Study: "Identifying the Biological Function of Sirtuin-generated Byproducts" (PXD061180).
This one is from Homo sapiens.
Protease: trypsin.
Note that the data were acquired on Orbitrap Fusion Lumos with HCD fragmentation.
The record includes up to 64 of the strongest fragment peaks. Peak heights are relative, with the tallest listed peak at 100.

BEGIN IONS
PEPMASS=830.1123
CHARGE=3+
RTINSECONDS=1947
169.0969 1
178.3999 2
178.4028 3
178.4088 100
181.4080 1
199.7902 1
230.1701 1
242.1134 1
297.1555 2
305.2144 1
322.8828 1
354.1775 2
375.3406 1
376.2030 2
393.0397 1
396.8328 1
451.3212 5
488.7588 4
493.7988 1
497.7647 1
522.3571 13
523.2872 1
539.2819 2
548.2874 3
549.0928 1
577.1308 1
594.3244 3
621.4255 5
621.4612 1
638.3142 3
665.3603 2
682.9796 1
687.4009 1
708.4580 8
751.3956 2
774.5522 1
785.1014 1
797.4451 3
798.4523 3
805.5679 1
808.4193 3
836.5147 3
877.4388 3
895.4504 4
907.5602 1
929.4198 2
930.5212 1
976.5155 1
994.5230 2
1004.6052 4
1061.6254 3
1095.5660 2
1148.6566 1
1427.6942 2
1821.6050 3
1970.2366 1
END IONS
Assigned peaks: 242.1134 internal-SGP; 297.1555 internal-PAQ; 305.2144 cleaved tag; 354.1775 internal-GPAQ; 451.3212 y1; 493.7988 y7-H2O++; 522.3571 y2; 523.2872 b2; 621.4255 y3; 638.3142 b3; 687.4009 b4-CH4SO; 708.4580 y4; 751.3956 b4; 797.4451 y14++; 808.4193 b5; 836.5147 y5; 877.4388 b6-H2O; 895.4504 b6; 907.5602 y6; 930.5212 b7-CH4SO; 976.5155 b7-H2O; 994.5230 b7; 1004.6052 y7; 1061.6254 y8; 1095.5660 b8; 1148.6566 y9; 1427.6942 b12
Match: (tmtpro)-M(ox)ADIGSVTSSASGPAQSVAK(tmtpro)
ID confidence: firm, 99%
Share of listed intensity explained: 35% | Cleavages seen: 16 of 19 | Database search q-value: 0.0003 | Source protein: RRP12-like protein (RRP12, Q5JTH9) | Organism: Homo sapiens